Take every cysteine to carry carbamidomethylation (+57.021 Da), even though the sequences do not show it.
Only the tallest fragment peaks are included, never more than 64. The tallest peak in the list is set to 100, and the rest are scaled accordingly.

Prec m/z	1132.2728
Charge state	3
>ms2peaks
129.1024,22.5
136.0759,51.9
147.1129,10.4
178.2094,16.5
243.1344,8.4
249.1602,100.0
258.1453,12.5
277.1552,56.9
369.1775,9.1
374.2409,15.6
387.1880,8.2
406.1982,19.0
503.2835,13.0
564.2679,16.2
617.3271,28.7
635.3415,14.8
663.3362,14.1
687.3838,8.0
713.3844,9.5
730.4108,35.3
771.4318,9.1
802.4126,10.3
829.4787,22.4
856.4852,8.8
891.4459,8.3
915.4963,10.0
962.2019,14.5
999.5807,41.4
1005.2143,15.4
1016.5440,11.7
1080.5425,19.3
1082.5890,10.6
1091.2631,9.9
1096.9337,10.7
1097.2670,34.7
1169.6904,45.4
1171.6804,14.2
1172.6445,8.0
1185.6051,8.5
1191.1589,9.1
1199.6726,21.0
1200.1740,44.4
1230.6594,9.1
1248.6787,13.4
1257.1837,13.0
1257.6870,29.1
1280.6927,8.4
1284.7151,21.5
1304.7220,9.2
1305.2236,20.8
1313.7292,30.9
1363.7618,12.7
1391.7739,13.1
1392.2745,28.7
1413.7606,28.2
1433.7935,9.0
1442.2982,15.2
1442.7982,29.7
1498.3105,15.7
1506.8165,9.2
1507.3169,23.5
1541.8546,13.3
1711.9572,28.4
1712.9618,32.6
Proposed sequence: no reliable match
Neutral mass: 3393.797 Da

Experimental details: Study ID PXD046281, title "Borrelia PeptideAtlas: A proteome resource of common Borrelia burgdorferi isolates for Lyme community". Organism: Borreliella burgdorferi. Conditions of this sample: run type: fraction series; strain: B31-5A4; extract: total proteome, high pH reversed-phase fractionation; fraction: fraction 9.